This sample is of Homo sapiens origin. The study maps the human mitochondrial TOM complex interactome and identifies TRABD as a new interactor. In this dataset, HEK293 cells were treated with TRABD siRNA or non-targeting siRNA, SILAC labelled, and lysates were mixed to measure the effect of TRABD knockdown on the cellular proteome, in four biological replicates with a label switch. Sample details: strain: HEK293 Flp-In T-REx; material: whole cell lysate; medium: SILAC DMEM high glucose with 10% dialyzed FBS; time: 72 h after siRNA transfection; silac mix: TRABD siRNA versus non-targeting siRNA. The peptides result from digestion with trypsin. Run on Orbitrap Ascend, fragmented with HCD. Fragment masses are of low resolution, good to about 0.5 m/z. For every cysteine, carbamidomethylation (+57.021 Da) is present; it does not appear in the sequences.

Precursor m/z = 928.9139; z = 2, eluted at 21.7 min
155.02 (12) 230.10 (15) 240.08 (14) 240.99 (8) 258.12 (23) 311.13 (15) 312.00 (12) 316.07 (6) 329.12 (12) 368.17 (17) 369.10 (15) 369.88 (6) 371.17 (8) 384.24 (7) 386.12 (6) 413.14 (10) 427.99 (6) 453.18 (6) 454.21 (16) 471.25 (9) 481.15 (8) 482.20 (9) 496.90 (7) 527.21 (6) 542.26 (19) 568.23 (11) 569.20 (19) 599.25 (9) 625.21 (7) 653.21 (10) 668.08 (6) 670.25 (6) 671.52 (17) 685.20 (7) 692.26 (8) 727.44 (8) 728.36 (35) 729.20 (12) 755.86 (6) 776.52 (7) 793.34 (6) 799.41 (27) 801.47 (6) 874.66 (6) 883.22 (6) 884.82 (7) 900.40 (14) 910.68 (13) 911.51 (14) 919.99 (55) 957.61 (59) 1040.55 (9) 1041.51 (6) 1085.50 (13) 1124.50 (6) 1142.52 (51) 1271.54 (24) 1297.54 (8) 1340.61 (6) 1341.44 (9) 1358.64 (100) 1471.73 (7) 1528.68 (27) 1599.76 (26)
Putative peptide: QEAGISEGQGTAGEEEEK[+8.0142], 99%
Modifications: a heavy SILAC label on K18; Monoisotopic mass: 1855.8163 Da; Mass error: -1.6 ppm; Explained intensity: 74%; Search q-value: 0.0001; From protein: Density-regulated protein (DENR, O43583); Taxon: Homo sapiens; Precursor neutral mass: 1855.813 Da; Order taken from the database: Q1-E2, G10-T11, G13-E14
Labelled peaks: {"155.02": "y(1)", "413.14": "y(3)", "542.26": "y(4)", "728.36": "y(6)", "799.41": "y(7)", "957.61": "y(9)", "1085.50": "y(10)", "1142.52": "y(11)", "1271.54": "y(12)", "1358.64": "y(13)", "1471.73": "y(14)", "1528.68": "y(15)", "1599.76": "y(16)", "258.12": "b(2)", "329.12": "b(3)", "386.12": "b(4)", "653.21": "y(5)-18", "1124.50": "y(11)-18", "1340.61": "y(13)-18", "727.44": "y(14)-18^2", "755.86": "y(15)-18^2", "240.08": "b(2)-18", "311.13": "b(3)-18", "368.17": "b(4)-18", "481.15": "b(5)-18", "482.20": "b(5)-17", "568.23": "b(6)-18", "569.20": "b(6)-17", "1040.55": "b(11)-18", "1297.54": "b(14)-18", "230.10": "a(2)", "471.25": "a(5)", "900.40": "y(8) or b(9)", "919.99": "precursor-18^2", "729.20": "y(6) isotope"}